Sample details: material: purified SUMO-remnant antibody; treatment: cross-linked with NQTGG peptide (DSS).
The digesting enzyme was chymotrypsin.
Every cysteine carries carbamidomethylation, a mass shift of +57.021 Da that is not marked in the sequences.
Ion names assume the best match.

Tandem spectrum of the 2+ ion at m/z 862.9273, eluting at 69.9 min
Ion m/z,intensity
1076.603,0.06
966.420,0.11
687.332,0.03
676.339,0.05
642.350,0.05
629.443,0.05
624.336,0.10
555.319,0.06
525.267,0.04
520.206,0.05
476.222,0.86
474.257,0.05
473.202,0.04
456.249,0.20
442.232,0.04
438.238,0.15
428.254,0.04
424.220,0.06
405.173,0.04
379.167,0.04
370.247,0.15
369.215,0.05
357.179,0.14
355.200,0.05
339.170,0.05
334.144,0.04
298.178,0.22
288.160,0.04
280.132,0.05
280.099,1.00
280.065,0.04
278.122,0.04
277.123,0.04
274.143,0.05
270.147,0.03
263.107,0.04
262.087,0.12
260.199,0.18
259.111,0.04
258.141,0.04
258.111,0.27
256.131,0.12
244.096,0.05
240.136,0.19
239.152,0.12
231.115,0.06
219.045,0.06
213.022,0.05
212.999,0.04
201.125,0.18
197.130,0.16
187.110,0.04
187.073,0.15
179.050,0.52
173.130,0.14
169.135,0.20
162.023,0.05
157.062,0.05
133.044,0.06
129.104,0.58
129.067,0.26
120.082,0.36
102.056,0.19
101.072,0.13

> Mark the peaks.
* 101.072 = imm(Q)
* 133.044 = imm(C(cam))
* 169.135 = internal PV-CO
* 173.130 = a2
* 179.050 = y1
* 187.110 = internal SV
* 197.130 = internal PV
* 201.125 = b2
* 256.131 = internal SSV-H2O
* 262.087 = y2-H2O
* 270.147 = b3-H2O
* 274.143 = internal SSV
* 280.099 = y2
* 288.160 = b3
* 298.178 = internal PVT
* 357.179 = b4-H2O
* 379.167 = y3
* 456.249 = b5-H2O
* 474.257 = b5
* 476.222 = y4
* 555.319 = b6-H2O
* 642.350 = b7-H2O
* 966.420 = y9

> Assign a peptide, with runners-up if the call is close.
* SLSSVVSVTSSSQPVTC, 0.99